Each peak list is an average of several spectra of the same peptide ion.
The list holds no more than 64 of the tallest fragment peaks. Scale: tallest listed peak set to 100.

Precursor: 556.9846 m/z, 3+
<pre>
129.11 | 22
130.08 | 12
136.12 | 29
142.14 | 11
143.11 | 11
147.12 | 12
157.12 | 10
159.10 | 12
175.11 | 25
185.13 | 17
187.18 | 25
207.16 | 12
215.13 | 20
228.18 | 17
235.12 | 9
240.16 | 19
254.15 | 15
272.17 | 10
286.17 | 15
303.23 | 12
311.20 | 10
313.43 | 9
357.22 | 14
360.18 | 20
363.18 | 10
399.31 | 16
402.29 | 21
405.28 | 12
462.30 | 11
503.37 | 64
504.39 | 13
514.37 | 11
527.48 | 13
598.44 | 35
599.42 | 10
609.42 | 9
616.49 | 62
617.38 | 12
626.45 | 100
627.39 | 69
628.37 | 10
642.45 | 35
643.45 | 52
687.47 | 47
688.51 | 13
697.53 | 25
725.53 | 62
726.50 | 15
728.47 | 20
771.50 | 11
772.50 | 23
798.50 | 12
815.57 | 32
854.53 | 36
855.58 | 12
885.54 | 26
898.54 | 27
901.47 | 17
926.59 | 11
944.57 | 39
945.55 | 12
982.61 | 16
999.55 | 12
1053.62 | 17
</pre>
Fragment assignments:
m/z 175.11: y1
m/z 303.23: y2
m/z 402.29: y3
m/z 503.37: y4
m/z 616.49: y5
m/z 687.47: y6
m/z 815.57: y7
m/z 944.57: y8
m/z 399.31: b3
m/z 626.45: b5
m/z 725.53: b6
m/z 854.53: b7
m/z 982.61: b8
m/z 1053.62: b9
m/z 527.48: b9 2+
m/z 286.17: y2-NH3
m/z 798.50: y7-NH3
m/z 926.59: y8-H2O
m/z 609.42: b5-NH3
m/z 697.53: a6
m/z 598.44: y5-H2O or a5
m/z 504.39: y4 isotope
m/z 617.38: y5 isotope
m/z 688.51: y6 isotope
m/z 726.50: b6 isotope
m/z 855.58: b7 isotope
m/z 945.55: y8 isotope
Ranked matches:
1. RLENLVEQALTVQR (99%)
PTMs: none
Formula: C71H125N23O23
Matched intensity: 53%
Backbone bonds with an ion: 10 of 13
Stretches of unproven order: R1-E3, N4-L5

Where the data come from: The sample is from Zea mays. Note that fragmentation was by HCD. Expect fragment mass errors of up to 0.5 m/z.